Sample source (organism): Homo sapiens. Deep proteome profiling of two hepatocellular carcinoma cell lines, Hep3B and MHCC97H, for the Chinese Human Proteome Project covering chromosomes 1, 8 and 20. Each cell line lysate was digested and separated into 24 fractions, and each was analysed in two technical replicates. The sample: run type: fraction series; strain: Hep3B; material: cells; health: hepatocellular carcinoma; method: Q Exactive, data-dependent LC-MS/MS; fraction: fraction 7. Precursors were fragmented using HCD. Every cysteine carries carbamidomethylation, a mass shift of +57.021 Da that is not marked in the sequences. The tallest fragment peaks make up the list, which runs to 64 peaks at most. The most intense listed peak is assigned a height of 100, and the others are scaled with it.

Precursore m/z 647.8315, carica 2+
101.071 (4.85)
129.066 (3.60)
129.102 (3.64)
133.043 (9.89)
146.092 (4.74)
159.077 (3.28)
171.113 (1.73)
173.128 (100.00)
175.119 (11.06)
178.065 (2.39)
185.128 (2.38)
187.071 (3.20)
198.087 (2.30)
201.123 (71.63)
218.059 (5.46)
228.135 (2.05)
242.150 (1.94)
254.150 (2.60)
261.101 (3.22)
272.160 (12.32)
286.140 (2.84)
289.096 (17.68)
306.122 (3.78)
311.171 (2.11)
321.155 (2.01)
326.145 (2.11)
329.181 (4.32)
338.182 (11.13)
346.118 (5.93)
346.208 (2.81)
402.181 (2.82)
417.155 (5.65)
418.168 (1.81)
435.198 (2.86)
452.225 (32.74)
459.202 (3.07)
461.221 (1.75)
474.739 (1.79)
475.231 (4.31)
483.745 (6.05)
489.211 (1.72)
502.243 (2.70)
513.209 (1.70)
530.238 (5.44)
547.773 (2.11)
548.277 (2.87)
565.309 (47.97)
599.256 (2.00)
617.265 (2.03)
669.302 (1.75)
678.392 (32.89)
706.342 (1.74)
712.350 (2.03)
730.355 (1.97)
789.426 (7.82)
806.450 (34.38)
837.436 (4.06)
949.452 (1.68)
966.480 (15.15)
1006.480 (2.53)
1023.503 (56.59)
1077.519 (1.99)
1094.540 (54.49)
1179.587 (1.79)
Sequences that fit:
- SLAGCQIINYR (firm, 99%)
PTMs: only the fixed ones
Molecular formula: C55H91N17O17S
Explained intensity: 92%
Bond coverage: 9 of 10
From protein: Clathrin heavy chain 1 (CLTC, Q00610)
Residues: 147-157
Neutral mass: 1293.648 Da
Peak assignments: immonium Q = 101.071; int. AG = 129.066; immonium C(cam) = 133.043; a2 = 173.128; y1 = 175.119; int. LA = 185.128; b2 = 201.123; int. GC = 218.059; int. IN = 228.135; int. QI = 242.150; b3-H2O = 254.150; int. CQ-CO = 261.101; b3 = 272.160; int. CQ = 289.096; b4-H2O = 311.171; y2-NH3 = 321.155; b4 = 329.181; y2 = 338.182; int. GCQ = 346.118; int. CQI = 402.181; int. AGCQ = 417.155; y3-NH3 = 435.198; y3 = 452.225; int. GCQI = 459.202; a5 = 461.221; y7-NH3++ = 475.231; y7++ = 483.745; b5 = 489.211; y9++ = 547.773; y4-NH3 = 548.277; y4 = 565.309; b6-H2O = 599.256; b6 = 617.265; y5 = 678.392; b7-H2O = 712.350; b7 = 730.355; y6-NH3 = 789.426; y6 = 806.450; y7-NH3 = 949.452; y7 = 966.480; y8-NH3 = 1006.480; y8 = 1023.503; y9-NH3 = 1077.519; y9 = 1094.540